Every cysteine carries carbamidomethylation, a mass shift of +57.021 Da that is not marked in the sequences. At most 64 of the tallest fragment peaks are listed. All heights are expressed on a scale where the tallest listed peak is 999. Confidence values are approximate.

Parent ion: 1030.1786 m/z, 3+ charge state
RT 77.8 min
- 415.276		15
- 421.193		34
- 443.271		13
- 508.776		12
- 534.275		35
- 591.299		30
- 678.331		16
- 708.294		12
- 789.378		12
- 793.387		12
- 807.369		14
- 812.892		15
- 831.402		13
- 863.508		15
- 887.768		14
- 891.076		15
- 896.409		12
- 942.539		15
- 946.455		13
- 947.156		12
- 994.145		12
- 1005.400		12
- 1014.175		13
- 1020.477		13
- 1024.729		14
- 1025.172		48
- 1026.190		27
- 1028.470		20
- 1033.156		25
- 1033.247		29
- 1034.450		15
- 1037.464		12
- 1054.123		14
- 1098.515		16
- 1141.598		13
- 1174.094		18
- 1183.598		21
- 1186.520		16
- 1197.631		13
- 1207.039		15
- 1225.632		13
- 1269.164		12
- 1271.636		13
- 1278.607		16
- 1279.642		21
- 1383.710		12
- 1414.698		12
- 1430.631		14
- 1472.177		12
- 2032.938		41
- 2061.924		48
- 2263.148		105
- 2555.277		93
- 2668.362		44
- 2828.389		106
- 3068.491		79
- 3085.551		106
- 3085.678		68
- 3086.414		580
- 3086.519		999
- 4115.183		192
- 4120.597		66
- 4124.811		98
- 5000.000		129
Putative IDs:
1. FLCLGSEGGTYYQGEKELGIENAQAILK (prob. 90%)
PTMs: only the fixed ones; Elemental formula: C137H214N34O45S; Monoisotopic mass: 3087.5223 Da; Precursor mass error: -2.7 ppm; Matched intensity: 12%; Bonds covered: 7 of 27; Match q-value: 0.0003
Explained peaks: 421.193 [b3] | 534.275 [b4] | 591.299 [b5] | 678.331 [b6] | 807.369 [b7] | 1141.598 [y21^2+] | 1414.698 [y26^2+] | 2032.938 [b18] | 2555.277 [y24] | 2668.362 [y25] | 2828.389 [y26]

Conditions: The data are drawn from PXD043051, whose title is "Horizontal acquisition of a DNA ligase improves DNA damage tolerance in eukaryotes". The analysed material came from Adineta vaga. The digestion used trypsin. For these measurements the instrument was timsTOF Pro.